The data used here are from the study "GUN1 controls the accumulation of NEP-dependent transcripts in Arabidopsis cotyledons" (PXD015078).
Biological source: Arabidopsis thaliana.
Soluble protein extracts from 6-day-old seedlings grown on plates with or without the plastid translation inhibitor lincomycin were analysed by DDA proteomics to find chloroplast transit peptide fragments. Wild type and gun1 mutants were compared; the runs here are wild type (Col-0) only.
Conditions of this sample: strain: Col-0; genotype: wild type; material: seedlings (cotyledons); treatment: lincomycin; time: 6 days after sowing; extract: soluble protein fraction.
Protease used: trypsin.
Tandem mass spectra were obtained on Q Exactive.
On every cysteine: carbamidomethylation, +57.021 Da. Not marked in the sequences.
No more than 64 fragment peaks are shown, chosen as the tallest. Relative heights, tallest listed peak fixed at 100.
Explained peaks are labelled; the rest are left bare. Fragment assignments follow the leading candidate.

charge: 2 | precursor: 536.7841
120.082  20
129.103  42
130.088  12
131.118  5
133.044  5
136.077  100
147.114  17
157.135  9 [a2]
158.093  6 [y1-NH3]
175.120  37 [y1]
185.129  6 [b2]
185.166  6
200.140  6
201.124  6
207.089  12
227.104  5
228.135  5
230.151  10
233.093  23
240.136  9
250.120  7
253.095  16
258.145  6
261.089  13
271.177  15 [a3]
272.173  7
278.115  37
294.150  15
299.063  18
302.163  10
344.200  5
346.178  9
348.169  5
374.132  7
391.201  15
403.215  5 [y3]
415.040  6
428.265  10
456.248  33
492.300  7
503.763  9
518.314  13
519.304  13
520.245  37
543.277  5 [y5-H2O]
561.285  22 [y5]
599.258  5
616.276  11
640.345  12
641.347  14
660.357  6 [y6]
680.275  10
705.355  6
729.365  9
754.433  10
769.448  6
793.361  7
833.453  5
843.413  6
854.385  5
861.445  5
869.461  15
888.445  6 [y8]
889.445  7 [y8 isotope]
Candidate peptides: {"LANNVGTPMR": 0.90}
Modified residues: none; Formula: C44H77N15O14S; Theoretical neutral mass: 1071.5495 Da; Error: +3.9 ppm; Share of listed intensity explained: 15%; Bonds covered: 5 of 9; Precursor neutral mass: 1071.554 Da; Residues whose order the peaks leave open: L1-A2, G6-T7, P8-M9